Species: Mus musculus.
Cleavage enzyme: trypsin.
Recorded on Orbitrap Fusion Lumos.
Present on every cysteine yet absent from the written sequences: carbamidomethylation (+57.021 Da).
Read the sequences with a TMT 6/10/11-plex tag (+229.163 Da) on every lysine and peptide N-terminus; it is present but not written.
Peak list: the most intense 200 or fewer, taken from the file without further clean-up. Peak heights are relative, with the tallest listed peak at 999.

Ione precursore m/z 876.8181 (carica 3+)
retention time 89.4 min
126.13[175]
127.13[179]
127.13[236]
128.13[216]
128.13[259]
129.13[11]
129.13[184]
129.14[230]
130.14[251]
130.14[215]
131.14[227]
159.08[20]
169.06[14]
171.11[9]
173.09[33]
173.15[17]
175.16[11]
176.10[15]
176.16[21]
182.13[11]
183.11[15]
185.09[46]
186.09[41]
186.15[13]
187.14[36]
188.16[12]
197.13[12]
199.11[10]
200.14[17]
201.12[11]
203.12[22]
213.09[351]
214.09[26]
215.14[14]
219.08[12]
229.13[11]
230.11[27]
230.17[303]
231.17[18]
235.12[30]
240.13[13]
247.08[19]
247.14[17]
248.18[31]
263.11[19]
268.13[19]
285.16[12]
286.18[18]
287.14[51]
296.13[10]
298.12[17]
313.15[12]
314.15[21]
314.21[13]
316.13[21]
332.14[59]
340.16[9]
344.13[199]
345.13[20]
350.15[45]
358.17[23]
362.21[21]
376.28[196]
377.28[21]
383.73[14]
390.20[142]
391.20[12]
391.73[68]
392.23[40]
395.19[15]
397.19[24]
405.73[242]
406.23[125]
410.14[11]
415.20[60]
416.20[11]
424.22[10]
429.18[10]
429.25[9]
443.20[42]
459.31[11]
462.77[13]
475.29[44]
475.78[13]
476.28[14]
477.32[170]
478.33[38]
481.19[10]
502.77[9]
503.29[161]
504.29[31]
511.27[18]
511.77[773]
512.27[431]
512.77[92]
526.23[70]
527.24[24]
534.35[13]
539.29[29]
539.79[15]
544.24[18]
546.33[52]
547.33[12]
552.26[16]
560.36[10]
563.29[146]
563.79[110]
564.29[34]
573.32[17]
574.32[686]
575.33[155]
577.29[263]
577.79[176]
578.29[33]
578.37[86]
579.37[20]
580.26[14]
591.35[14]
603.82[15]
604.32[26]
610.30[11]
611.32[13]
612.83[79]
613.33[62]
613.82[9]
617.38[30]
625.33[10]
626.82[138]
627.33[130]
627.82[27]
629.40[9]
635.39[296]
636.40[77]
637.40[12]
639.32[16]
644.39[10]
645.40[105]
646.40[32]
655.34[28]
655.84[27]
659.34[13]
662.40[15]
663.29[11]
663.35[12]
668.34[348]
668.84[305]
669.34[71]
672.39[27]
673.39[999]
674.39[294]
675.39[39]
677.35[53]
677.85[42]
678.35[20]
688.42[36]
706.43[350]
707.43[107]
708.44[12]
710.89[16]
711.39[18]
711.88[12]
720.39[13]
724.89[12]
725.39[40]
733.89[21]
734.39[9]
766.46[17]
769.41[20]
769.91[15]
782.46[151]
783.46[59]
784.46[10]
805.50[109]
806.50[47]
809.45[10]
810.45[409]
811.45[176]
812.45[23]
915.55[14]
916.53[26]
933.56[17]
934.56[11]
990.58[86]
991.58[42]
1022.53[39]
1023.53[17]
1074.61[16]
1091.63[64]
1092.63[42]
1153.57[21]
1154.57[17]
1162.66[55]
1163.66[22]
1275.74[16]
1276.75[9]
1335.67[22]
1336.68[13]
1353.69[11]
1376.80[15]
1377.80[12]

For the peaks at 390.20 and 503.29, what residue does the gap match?
The gap is 113.09, which matches leucine or isoleucine (L/I), residue mass 113.08.

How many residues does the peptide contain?
Number of residues: 21.

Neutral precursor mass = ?
2627.432 Da, i.e. (m/z − 1.00728) × 3.

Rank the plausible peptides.
  CLAVHPDMVTIATGQVAGTTK	99%

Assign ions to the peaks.
126.13 reporter, 127.13 reporter, 127.13 reporter, 128.13 reporter, 128.13 reporter, 129.13 reporter, 129.13 reporter, 129.14 reporter, 130.14 reporter, 130.14 reporter, 131.14 reporter, 159.08 TG internal, 171.11 AV internal, 173.09 AT internal, 183.11 VT-H2O internal, 185.09 PD-CO internal, 186.09 GQ internal, 187.14 TI-CO internal, 197.13 TI-H2O internal, 201.12 VT internal, 213.09 PD internal, 214.09 PD internal iso1, 215.14 TI internal, 219.08 DM-CO internal, 230.11 ATG internal, 230.17 intact tag, 231.17 intact tag iso1, 235.12 HP internal, 247.08 DM internal, 285.16 GQV internal, 286.18 TIA internal, 287.14 TGQ internal, 314.21 VTI internal, 344.13 PDM internal, 345.13 PDM internal iso1, 350.15 HPD internal, 358.17 ATGQ internal, 362.21 a1, 376.28 y1, 377.28 y1 iso1, 390.20 b1, 391.20 b1 iso1, 405.73 b5 2+, 406.23 b5 2+ iso1, 443.20 PDMV internal, 459.31 y2-H2O, 475.29 a2, 477.32 y2, 478.33 y2 iso1, 481.19 HPDM internal, 502.77 b7-H2O 2+, 503.29 b2, 504.29 b2 iso1, 511.77 b7 2+, 512.27 b7 2+ iso1, 512.77 b7 2+ iso2, 544.24 PDMVT internal, 546.33 a3, 547.33 a3 iso1, 560.36 y3-H2O, 573.32 y10-NH3 2+, 574.32 b3, 575.33 b3 iso1, 577.29 b8 2+, 577.79 b8 2+ iso1, 578.29 b8 2+ iso2, 578.37 y3, 579.37 y3 iso1, 617.38 y4-H2O, 626.82 b9 2+, 627.33 b9 2+ iso1, 627.82 b9 2+ iso2, 635.39 y4, 636.40 y4 iso1, 637.40 y4 iso2, 645.40 a4, 646.40 a4 iso1, 668.34 b10-H2O 2+, 668.84 b10-H2O 2+ iso1, 669.34 b10-H2O 2+ iso2, 673.39 b4, 674.39 b4 iso1, 675.39 b4 iso2, 677.35 b10 2+, 677.85 b10 2+ iso1, 678.35 b10 2+ iso2, 688.42 y5-H2O, 706.43 y5, 707.43 y5 iso1, 708.44 y5 iso2, 724.89 b11-H2O 2+, 733.89 b11 2+, 734.39 b11 2+ iso1, 769.41 b12 2+, 769.91 b12 2+ iso1, 782.46 a5, 783.46 a5 iso1, 784.46 a5 iso2, 805.50 y6, 806.50 y6 iso1, 810.45 b5, 811.45 b5 iso1, 812.45 b5 iso2, 915.55 y7-H2O, 916.53 y7-NH3, 933.56 y7, 934.56 y7 iso1, 990.58 y8, 991.58 y8 iso1, 1022.53 b7, 1023.53 b7 iso1, 1091.63 y9, 1092.63 y9 iso1, 1153.57 b8, 1154.57 b8 iso1, 1162.66 y10, 1163.66 y10 iso1, 1275.74 y11, 1276.75 y11 iso1, 1335.67 b10-H2O, 1336.68 b10-H2O iso1, 1353.69 b10, 1376.80 y12, 1377.80 y12 iso1

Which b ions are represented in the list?
b1, b2, b3, b4, b5, b7, b8, b9, b10, b11 and b12.

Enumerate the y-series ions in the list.
y1, y2, y3, y4, y5, y6, y7, y8, y9, y10, y11 and y12.

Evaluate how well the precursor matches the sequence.
The error is +5.5 ppm relative to the theoretical m/z of 876.8133.